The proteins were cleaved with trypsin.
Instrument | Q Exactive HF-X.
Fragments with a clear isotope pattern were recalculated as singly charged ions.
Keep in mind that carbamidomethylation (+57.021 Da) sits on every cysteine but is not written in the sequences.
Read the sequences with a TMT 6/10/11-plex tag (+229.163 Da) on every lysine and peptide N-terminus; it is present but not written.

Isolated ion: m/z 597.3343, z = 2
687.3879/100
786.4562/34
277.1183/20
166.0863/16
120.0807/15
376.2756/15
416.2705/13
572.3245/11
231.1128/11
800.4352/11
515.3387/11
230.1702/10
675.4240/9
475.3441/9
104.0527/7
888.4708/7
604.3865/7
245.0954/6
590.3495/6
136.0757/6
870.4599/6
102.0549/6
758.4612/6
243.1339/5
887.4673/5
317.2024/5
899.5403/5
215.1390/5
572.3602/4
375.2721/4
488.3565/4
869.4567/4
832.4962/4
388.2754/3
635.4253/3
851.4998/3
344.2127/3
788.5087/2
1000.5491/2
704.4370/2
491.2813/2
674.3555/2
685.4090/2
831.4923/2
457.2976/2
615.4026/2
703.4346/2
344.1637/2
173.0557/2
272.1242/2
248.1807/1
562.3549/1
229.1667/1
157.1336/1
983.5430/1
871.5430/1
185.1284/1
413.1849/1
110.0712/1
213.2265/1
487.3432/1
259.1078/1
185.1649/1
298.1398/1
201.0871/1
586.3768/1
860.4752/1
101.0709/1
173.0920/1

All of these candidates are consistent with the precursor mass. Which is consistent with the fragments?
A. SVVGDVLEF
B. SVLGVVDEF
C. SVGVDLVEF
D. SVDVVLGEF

Option A.

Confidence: high
What each peak is: y1 at 166.09 | b1 at 317.20 | b2 at 416.27 | b3 at 515.34 | b4 at 572.36 | b5 at 687.39 | b6 at 786.46 | b7 at 899.54 | y2-H2O at 277.12 | a2 at 388.28 | a3 at 487.34 | a6 at 758.46 | a7 at 871.54 | GD internal at 173.06 | LE-CO internal at 215.14 | LE internal at 243.13 | VGD internal at 272.12 | immonium E at 102.05 | immonium F at 120.08 | whole tag at 230.17